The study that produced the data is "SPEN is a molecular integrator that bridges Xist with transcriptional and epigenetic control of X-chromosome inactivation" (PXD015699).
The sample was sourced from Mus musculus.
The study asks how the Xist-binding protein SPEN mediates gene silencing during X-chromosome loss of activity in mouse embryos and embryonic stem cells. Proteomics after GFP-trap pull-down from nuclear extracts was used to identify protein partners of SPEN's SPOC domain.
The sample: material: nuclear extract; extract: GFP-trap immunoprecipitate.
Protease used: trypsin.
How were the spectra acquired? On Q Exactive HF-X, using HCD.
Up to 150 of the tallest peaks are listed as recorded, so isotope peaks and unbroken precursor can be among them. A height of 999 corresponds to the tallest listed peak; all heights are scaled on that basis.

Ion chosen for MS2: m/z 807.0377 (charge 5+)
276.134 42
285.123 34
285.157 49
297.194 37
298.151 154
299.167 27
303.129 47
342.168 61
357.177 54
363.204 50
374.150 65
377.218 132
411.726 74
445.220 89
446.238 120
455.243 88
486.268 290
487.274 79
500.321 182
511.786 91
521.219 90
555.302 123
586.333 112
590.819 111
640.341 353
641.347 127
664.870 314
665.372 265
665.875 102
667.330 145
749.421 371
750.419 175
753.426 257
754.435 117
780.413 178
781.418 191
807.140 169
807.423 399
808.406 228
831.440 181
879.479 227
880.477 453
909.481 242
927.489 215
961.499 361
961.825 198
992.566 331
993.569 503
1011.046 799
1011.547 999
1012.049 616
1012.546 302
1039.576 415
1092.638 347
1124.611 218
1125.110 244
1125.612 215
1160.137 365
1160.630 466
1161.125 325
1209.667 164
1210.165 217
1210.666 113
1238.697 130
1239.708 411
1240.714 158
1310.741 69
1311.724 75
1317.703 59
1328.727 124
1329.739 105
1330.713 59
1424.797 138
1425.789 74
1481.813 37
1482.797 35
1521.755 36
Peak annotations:
y4 500.32
y13 1481.81
y18²⁺ 1011.05
y20²⁺ +NL 1124.61
y21²⁺ +A 1160.14
y22²⁺ +V 1209.67
b4 486.27
b6 +PG 640.34
b7 +L 753.43
b7²⁺ 377.22
b9 +SS 927.49
b13 1311.72
b8-H2O²⁺ 411.73
b9-H2O 909.48
b9-H2O²⁺ 455.24
b10-H2O²⁺ 511.79
b11-H2O²⁺ 555.30
b12-H2O²⁺ 590.82
int. VAN 285.16
int. SSQ 303.13
b4 M+1 487.27
b6 M+1 641.35
b7 M+1 754.44
y18²⁺ M+1 1011.55
y18²⁺ M+2 1012.05
y18²⁺ M+3 1012.55
y20²⁺ M+1 1125.11
y20²⁺ M+2 1125.61
y21²⁺ M+1 1160.63
y21²⁺ M+2 1161.13
y22²⁺ M+1 1210.17
y22²⁺ M+2 1210.67
Rank 1: RLTDPGLSSLSALSSQVANLPNTVQHMLLSDALTPQKK - strong, 90%
Formula: C174H296N50O57S
Share of listed intensity explained: 50%
Cleavages seen: 11 of 37
Source protein: Transcription factor 20 (Tcf20, Q9EPQ8)
Protein's organism: Mus musculus
Observed mass: 4030.152 Da
Residues whose order the peaks leave open: R1-D4, P5-G6, L10-L13, S14-Q16, N19-L20, P21-Q25, H26-T34, P35-K38
Probable co-eluting peptide: GMGGAFVLVLYDEIK, charge 2, m/z 806.43; its peaks: b5 374.15, b6 521.22, y5 667.33, y6 780.41, y7 879.48, y8 992.57, y10 1238.70